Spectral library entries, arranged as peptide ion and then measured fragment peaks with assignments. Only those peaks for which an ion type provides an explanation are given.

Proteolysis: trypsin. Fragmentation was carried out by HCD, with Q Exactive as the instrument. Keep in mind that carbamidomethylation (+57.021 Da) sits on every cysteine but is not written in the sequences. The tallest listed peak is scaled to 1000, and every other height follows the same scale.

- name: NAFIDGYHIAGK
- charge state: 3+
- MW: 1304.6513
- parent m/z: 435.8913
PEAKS
120.081 <1000> <F immonium>; 129.102 <345> <y1-H2O>; 130.087 <45> <y1-NH3>; 136.076 <89> <Y immonium>; 147.113 <57> <y1>; 158.092 <110> <a2>; 186.087 <23> <b2>; 186.124 <111> <y2-H2O>; 204.134 <40> <y2>; 257.161 <25> <y3-H2O>
263.162 <11> <y5^2>; 275.171 <38> <y3>; 286.140 <72> <internal IDG>; 358.151 <25> <internal GYH>; 371.232 <13> <y4-NH3>; 373.207 <16> <y7^2>; 388.254 <33> <y4>; 430.716 <21> <y8^2>; 471.239 <12> <internal GYHI>; 473.178 <61> <internal DGYH>
525.316 <25> <y5>; 745.399 <28> <y7>
Probability correct: 99%

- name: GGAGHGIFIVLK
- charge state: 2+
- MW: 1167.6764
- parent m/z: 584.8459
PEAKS
120.081 <197> <F immonium>; 129.102 <1000> <y1-H2O>; 130.086 <418> <y1-NH3>; 147.113 <628> <y1>; 186.088 <36> <b3>; 242.187 <81> <y2-H2O>; 252.110 <33> <internal GHG>; 260.197 <353> <y2>; 318.181 <91> <internal GIF>; 352.173 <164> <a5>
359.265 <99> <y3>; 360.229 <28> <internal FIV>; 374.243 <29> <internal IFI>; 380.168 <123> <b5>; 431.268 <84> <internal GIFI>; 437.191 <121> <b6>; 463.796 <53> <y8^2>; 492.307 <30> <y9^2>; 522.278 <102> <a7>; 532.265 <29> <b7-H2O>
550.274 <146> <b7>; 619.419 <30> <y5>; 669.346 <61> <a8>; 679.337 <47> <b8-H2O>; 697.341 <317> <b8>; 782.435 <82> <a9>; 789.523 <109> <y7>; 792.415 <46> <b9-H2O>; 810.426 <351> <b9>; 881.506 <41> <a10>
891.484 <40> <b10-H2O>; 909.494 <223> <b10>; 926.585 <30> <y8>
Probability correct: 99%

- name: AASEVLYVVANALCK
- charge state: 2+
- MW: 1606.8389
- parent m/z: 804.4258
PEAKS
129.102 <439> <y1-H2O>; 130.086 <208> <y1-NH3>; 133.043 <104> <C(cam) immonium>; 136.076 <836> <Y immonium>; 143.082 <280> <b2>; 147.113 <384> <y1>; 212.104 <325> <b3-H2O>; 230.114 <267> <b3>; 257.125 <206> <internal ANA>; 270.108 <194> <internal ASE-H2O>
285.155 <112> <internal VAN>; 288.120 <164> <internal ASE>; 289.133 <119> <y2-H2O>; 298.140 <218> <internal SEV-H2O>; 299.173 <130> <internal NAL>; 307.143 <916> <y2>; 316.150 <474> <internal SEV>; 331.162 <103> <a4>; 341.145 <558> <b4-H2O>; 356.193 <135> <internal VANA>
359.154 <391> <b4>; 370.211 <102> <internal ANAL>; 376.226 <160> <internal VLY>; 387.190 <192> <internal ASEV>; 420.228 <249> <y3>; 430.230 <206> <a5>; 440.215 <250> <b5-H2O>; 458.226 <267> <b5>; 491.266 <457> <y4>; 553.302 <134> <b6-H2O>
571.312 <104> <b6>; 605.308 <392> <y5>; 676.344 <583> <y6>; 775.413 <619> <y7>; 874.478 <562> <y8>; 1037.544 <1000> <y9>; 1150.628 <529> <y10>; 1249.700 <131> <y11>
Probability correct: 99%

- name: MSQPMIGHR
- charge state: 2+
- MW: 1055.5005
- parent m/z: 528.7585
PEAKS
158.093 <34> <y1-NH3>; 167.094 <14> <internal GH-CO>; 175.119 <265> <y1>; 191.085 <69> <a2>; 195.088 <38> <internal GH>; 198.088 <16> <internal SQ-H2O>; 201.070 <48> <b2-H2O>; 201.106 <63> <internal PM-CO>; 216.098 <56> <internal SQ>; 219.081 <38> <b2>
226.119 <14> <internal QP>; 229.101 <61> <internal PM>; 295.151 <30> <y2-NH3>; 312.177 <54> <y2>; 329.128 <118> <b3-H2O>; 342.183 <17> <internal PMI>; 347.139 <27> <b3>; 352.174 <43> <y3-NH3>; 355.693 <87> <y6^2>; 369.200 <248> <y3>
439.214 <16> <internal MIGH>; 465.260 <24> <y4-NH3>; 482.284 <149> <y4>; 536.269 <29> <internal PMIGH>; 613.326 <133> <y5>; 693.354 <58> <y6-NH3>; 710.378 <1000> <y6>; 838.441 <57> <y7>; 908.446 <24> <y8-NH3>; 925.468 <113> <y8>
Probability correct: 99%